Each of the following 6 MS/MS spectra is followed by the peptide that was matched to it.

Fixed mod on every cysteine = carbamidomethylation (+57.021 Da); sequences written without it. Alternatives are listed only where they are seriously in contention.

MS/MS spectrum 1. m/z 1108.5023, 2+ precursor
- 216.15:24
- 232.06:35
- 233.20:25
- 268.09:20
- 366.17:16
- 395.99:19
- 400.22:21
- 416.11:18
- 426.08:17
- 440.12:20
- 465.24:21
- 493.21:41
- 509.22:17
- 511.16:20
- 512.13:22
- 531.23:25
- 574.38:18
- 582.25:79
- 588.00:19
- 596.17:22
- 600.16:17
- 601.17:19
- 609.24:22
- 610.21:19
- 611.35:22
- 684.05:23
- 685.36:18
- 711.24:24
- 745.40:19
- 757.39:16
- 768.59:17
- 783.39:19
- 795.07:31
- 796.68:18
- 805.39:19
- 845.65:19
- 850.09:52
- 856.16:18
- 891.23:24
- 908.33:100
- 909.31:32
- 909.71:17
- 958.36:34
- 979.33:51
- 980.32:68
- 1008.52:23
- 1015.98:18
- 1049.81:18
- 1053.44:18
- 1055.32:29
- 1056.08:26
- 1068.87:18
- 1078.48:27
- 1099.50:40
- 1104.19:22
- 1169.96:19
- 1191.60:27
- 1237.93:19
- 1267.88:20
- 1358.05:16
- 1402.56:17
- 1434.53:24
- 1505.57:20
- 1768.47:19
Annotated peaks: y8 at 908.33, b6 at 582.25, y9 at 979.33, b5-H2O at 493.21, precursor-H2O++ at 1099.50, y2 at 232.06, y8 13C at 909.31, y11 at 1191.60, y10 at 1078.48, b7 at 711.24, y8-NH3 at 891.23, y14 at 1434.53, y20-H2O++ or b11-NH3 at 1008.52, y11++ at 596.17, y5 at 609.24, y15 at 1505.57, a3 at 268.09, b5 at 511.16, y21++ at 1053.44, b4-NH3 at 366.17
Top hit: (pyro)-QALSQAEAGADIVAPSDMMDGR
Confidence: confident
Alternative assignments: none
PTMs: cyclisation to pyroglutamate on the N-terminus | Monoisotopic mass: 2214.9885 Da | Residues the ladder does not order: A2-Q5, G9-D11, P15-D17, M18-D20, G21-R22

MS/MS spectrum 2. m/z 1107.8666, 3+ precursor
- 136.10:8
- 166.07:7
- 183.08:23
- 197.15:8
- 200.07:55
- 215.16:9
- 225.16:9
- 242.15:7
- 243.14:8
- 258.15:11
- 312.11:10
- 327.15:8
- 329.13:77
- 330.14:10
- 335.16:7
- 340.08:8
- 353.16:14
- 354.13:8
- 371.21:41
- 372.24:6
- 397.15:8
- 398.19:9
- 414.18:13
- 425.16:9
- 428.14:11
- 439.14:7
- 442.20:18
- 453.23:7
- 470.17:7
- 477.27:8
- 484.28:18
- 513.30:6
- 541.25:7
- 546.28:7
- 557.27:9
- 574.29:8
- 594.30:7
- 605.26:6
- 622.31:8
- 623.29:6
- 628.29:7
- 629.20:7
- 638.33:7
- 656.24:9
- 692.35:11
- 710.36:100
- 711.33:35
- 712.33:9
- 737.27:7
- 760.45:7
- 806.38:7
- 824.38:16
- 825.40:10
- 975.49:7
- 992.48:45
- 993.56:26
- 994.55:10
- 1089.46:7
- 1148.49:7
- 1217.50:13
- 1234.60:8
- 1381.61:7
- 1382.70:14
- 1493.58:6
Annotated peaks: y6 at 710.36, b3 at 329.13, b2 at 200.07, y9 at 992.48, y3 at 371.21, y6 13C at 711.33, y9 13C at 993.56, b2-NH3 at 183.08, y4 at 484.28, b4 at 442.20, y7 at 824.38, y3-H2O at 353.16, y11-NH3 at 1217.50, a4 at 414.18, y6-H2O at 692.35, y7 13C at 825.40, b3-NH3 at 312.11, b4-NH3 at 425.16, b6 at 656.24, imm Y at 136.10, y4++ at 243.14, y11 at 1234.60, y9-NH3 at 975.49, b5 at 541.25, y12 at 1381.61, y7-H2O at 806.38, y10-NH3 at 1089.46, b6-H2O at 638.33, a5 at 513.30, y3 13C at 372.24
Top hit: AQEIVDLSSNGYYMLQQFQNPANPEIHSK
Confidence: probable
Alternative assignments: none
PTMs: none | Monoisotopic mass: 3320.5772 Da | Residues the ladder does not order: A1-Q2, L7-Q17, Q19-N20, P21-A22, P24-E25, H27-K29

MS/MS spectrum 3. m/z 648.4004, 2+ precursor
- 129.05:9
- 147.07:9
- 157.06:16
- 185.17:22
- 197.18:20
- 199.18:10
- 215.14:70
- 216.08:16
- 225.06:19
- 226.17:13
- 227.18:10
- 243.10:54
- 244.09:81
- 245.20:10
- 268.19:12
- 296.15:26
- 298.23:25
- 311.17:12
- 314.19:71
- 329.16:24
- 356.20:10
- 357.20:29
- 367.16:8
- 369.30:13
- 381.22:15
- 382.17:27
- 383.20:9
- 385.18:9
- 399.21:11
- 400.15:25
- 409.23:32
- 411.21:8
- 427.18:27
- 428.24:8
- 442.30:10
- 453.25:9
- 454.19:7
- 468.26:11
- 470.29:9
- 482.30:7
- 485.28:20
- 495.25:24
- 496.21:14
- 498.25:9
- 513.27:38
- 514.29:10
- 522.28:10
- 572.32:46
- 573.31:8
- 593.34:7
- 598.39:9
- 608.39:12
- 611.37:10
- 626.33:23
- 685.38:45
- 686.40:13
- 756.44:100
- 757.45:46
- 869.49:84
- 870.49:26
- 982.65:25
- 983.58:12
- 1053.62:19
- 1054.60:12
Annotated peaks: y7 at 756.44, y8 at 869.49, y2 at 244.09, b3 at 314.19, a2 at 215.14, b2 at 243.10, y5 at 572.32, y7 13C at 757.45, y6 at 685.38, b4-H2O at 409.23, y3 at 357.20, b4 at 427.18, y8 13C at 870.49, b3-H2O at 296.15, y9 at 982.65, y4 at 485.28, b2-H2O at 225.06, y10 at 1053.62, y6 13C at 686.40, y9 13C at 983.58, y10 13C at 1054.60, y4-NH3 at 468.26, a4 at 399.21, b5-H2O at 522.28, b6 at 611.37, y1 at 147.07, y1-H2O at 129.05, y5 13C at 573.31, b4 13C at 428.24, b6-H2O at 593.34
Top hit: ELALLALSQLPK
Confidence: confident
Alternative assignments: none
PTMs: none | Monoisotopic mass: 1294.7860 Da | Residues the ladder does not order: E1-L2

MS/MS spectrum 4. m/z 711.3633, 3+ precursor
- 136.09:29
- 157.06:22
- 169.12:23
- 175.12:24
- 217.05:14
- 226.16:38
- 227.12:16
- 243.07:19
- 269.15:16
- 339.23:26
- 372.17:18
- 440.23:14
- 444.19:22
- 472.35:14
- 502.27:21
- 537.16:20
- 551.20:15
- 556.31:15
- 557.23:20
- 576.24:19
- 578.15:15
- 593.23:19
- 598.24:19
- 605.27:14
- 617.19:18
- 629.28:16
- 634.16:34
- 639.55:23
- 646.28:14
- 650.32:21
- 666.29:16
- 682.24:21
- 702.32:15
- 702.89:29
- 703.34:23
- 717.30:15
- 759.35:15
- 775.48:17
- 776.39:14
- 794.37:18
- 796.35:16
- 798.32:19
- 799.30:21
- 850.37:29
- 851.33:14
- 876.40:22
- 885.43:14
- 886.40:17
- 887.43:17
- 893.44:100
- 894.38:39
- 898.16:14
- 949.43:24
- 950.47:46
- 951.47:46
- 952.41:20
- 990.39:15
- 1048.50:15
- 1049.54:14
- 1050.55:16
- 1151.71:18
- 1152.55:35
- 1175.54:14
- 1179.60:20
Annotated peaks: y8 at 893.44, y8 13C at 894.38, imm Y at 136.09, b3 at 339.23, y1 at 175.12, y8-NH3 at 876.40, y1-H2O at 157.06, y6 at 682.24, b7 at 794.37, b16++ at 886.40, y7 at 796.35, b10++ at 556.31, y11 at 1175.54
Top hit: QIPQITIYGPQPNTYGEGR
Confidence: probable
Alternative assignments: none
PTMs: none | Monoisotopic mass: 2131.0698 Da | Residues the ladder does not order: Q1-P3, Q4-I7, G9-P10, T14-G16, E17-G18

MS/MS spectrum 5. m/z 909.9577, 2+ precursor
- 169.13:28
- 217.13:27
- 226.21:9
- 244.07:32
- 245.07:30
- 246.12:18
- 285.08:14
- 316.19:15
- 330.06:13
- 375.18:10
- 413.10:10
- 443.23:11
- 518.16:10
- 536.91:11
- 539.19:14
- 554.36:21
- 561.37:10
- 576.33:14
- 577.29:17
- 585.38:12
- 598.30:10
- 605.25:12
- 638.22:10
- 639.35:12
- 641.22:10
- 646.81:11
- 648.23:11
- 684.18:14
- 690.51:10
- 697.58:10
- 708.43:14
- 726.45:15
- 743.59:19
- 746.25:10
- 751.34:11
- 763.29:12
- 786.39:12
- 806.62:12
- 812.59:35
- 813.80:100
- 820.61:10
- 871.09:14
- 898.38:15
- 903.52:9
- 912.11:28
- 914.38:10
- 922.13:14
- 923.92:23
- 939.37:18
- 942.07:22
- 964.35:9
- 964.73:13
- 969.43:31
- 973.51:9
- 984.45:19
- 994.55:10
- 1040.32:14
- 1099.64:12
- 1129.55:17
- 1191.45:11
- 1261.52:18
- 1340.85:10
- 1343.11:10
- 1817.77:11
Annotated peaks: y2 at 244.07, y9 at 969.43, a2 at 217.13, b3 at 316.19, y7-H2O at 763.29, a7 at 751.34, b5-H2O at 518.16
Top hit: IMAYGDQASTSSHLIPK
Confidence: probable
Alternative assignments: none
PTMs: none | Monoisotopic mass: 1817.8982 Da | Residues the ladder does not order: I1-A3, Y4-A8, S9-I15, P16-K17

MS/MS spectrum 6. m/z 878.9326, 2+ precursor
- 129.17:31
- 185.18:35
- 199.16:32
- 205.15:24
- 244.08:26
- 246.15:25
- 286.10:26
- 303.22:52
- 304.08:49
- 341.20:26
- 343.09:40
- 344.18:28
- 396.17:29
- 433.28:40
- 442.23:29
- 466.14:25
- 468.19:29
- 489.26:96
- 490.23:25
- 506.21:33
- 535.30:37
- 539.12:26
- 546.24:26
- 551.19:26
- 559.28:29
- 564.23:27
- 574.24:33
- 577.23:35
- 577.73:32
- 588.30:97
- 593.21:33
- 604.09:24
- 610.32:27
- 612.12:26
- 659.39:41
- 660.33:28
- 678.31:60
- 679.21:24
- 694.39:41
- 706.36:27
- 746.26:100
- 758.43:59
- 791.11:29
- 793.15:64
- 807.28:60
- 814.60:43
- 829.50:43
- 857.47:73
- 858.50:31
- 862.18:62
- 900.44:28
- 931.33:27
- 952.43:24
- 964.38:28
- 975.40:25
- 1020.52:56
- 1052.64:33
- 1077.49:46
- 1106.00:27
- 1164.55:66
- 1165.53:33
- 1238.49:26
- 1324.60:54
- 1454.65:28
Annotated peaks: y6 at 588.30, y5 at 489.26, y9 at 857.47, y12 at 1164.55, y8 at 758.43, y10 at 1020.52, y13 at 1324.60, y3 at 303.22, y11 at 1077.49, y7 at 659.39, b4 at 433.28, y12 13C at 1165.53, b5 at 593.21, y9 13C at 858.50, b8 at 900.44, b14 at 1454.65, b3-H2O or y3-NH3 at 286.10, y11++ at 539.12, y5 13C at 490.23, y2 at 246.15, b2 at 205.15
Top hit: FGVECSGYVVAVGEGVK
Confidence: confident
Alternative assignments: none
PTMs: only the fixed ones | Monoisotopic mass: 1755.8502 Da | Residues the ladder does not order: F1-G2, V3-E4, G13-E14, V16-K17

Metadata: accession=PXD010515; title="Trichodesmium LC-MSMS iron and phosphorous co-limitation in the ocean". Organism(s): Trichodesmium erythraeum IMS101. Recorded for this sample: strain: IMS101. Protein digestion was performed with trypsin. The instrument used was Orbitrap Fusion. Expect fragment mass errors of up to 0.5 m/z.